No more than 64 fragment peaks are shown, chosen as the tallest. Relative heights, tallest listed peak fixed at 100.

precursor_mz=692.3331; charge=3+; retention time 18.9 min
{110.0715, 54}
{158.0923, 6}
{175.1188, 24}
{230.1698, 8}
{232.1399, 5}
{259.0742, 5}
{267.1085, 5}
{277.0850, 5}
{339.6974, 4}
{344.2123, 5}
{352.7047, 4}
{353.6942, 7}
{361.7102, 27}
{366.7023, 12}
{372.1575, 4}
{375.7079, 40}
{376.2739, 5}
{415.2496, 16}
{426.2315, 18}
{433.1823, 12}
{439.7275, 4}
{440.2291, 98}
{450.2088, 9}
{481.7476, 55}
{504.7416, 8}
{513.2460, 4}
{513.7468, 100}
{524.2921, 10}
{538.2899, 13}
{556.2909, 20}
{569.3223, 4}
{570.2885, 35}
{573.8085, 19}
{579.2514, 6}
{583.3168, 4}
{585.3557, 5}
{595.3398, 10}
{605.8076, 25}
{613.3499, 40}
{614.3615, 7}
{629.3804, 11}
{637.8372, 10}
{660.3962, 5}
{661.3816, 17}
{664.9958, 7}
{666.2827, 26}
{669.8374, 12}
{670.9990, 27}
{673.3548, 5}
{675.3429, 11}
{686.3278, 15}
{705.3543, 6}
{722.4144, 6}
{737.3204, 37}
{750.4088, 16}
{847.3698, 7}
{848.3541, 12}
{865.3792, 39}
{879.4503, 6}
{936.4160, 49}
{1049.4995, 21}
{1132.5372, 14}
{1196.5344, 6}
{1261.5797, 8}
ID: [+229.1629]-NAPTHEM[+15.9949]LAQASEW[+31.9898]GR
Confidence in the match: 0.90
Competing matches: none
Mods: a TMT 6/10/11-plex tag on the N-terminus, oxidation on M7 and dioxidation on W14
Error: +1.6 ppm
Source protein: FprA family A-type flavoprotein (DQK91_13865, A0A6P1ZEH7)
Residues: 376-391
Protein's organism: Oceanidesulfovibrio marinus
Measured neutral mass: 2073.977 Da
Order taken from the database: P3-T4
Ions assigned: 110.0715 is immonium H, 158.0923 is y(1)-17, 175.1188 is y(1), 230.1698 is cleaved tag, 232.1399 is y(2), 259.0742 is EM[+15.9949]-18 internal, 267.1085 is HE internal, 277.0850 is EM[+15.9949] internal, 344.2123 is b(1), 366.7023 is b(5)-18(2+), 375.7079 is b(5)(2+), 415.2496 is b(2), 433.1823 is y(3)-17, 440.2291 is b(6)(2+), 450.2088 is y(3), 504.7416 is b(7)-18(2+), 513.7468 is b(7)(2+), 570.2885 is b(8)(2+), 579.2514 is y(4), 585.3557 is a(4), 595.3398 is b(4)-18, 605.8076 is b(9)(2+), 613.3499 is b(4), 666.2827 is y(5), 669.8374 is b(10)(2+), 670.9990 is precursor-64(3+), 686.3278 is precursor-18(3+), 705.3543 is b(11)(2+), 722.4144 is a(5), 737.3204 is y(6), 750.4088 is b(5), 847.3698 is y(7)-18, 848.3541 is y(7)-17, 865.3792 is y(7), 879.4503 is b(6), 936.4160 is y(8), 1049.4995 is y(9), 1132.5372 is y(10)-64, 1196.5344 is y(10), 1261.5797 is y(11)-64

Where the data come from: Origin (species): Oceanidesulfovibrio marinus. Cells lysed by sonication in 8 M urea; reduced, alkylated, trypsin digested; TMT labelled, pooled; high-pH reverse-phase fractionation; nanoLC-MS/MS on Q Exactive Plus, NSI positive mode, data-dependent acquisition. Experimental condition: run type: fraction series; strain: CS1; material: cells. Enzymatic digestion was performed using trypsin. The instrument was Q Exactive Plus, and the fragmentation method was HCD.